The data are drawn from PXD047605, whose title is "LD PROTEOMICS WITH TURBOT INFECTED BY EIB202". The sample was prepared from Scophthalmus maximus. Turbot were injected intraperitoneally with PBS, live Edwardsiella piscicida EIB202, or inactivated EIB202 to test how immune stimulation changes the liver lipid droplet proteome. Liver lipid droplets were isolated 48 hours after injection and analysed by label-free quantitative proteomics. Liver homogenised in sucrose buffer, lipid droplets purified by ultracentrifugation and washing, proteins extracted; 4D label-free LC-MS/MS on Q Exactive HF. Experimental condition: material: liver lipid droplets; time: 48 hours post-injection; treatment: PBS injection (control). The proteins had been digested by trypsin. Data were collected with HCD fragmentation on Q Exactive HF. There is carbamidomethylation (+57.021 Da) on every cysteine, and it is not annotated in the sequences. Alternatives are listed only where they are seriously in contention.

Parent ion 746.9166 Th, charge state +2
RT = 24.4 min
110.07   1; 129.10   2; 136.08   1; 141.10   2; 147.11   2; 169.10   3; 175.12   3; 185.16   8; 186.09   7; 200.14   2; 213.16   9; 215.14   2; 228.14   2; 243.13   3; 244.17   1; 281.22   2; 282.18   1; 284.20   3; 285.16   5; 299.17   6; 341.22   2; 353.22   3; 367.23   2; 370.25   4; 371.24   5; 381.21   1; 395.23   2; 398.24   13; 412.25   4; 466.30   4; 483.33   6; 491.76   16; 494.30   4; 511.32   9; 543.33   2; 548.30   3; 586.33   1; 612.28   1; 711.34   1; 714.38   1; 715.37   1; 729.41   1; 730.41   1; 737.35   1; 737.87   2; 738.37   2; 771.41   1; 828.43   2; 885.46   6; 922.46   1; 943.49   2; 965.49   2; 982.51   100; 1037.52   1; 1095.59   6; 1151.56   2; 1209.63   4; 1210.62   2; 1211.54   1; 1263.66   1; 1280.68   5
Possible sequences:
1. LVANLPGGGQSQPVR (firm)
PTMs: none; Precursor error: +1.9 ppm; Peptide ends: one end was not made by the enzyme
Peak labels:
ion	m/z
y1	175.12
y3	371.24
y5	586.33
y7	771.41
y8	828.43
y9	885.46
y10	982.51
y10++	491.76
y11	1095.59
y11++	548.30
y12	1209.63
y13	1280.68
b2	213.16
b3	284.20
b4	398.24
b5	511.32
y10-NH3	965.49
y13-NH3	1263.66
b4-NH3	381.21
b5-NH3	494.30
a2	185.16
a4	370.25
a5	483.33
internal AN	186.09
internal NL-CO	200.14
internal NL	228.14
internal VAN	285.16
internal ANL	299.17